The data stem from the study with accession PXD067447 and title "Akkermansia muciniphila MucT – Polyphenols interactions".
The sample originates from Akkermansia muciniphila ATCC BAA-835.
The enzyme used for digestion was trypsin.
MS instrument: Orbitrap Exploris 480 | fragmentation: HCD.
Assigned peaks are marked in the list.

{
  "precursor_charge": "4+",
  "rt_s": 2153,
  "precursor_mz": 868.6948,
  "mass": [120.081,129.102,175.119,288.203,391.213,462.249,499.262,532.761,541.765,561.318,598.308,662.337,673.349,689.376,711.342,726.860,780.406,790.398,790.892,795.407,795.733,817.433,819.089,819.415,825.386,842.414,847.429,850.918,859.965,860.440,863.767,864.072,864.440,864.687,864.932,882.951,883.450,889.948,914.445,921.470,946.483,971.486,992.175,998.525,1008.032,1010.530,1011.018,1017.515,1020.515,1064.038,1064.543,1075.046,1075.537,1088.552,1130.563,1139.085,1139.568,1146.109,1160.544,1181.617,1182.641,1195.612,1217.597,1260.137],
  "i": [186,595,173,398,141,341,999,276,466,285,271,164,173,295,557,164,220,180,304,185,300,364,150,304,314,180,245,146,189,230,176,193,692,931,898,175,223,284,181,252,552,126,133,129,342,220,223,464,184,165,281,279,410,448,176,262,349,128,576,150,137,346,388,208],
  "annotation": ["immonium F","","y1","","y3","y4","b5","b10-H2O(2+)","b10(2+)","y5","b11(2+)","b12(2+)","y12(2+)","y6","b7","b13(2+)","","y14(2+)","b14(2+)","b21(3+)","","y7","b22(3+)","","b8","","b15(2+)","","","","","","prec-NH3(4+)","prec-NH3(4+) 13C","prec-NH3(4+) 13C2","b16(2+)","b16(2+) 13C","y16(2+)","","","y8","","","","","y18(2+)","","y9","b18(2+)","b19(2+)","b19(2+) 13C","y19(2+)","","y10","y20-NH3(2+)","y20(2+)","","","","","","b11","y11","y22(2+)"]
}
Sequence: RAAAEPDNKELQEQLAQFSKEAAEQQVALCR [0.90]
Modified residues: none; Elemental formula: C146H239N45O51S; Intensity explained: 69%; Bond coverage: 24 of 30; Organism: Akkermansia muciniphila; Order not shown by the fragments: R1-E5, P6-D7, L29-C30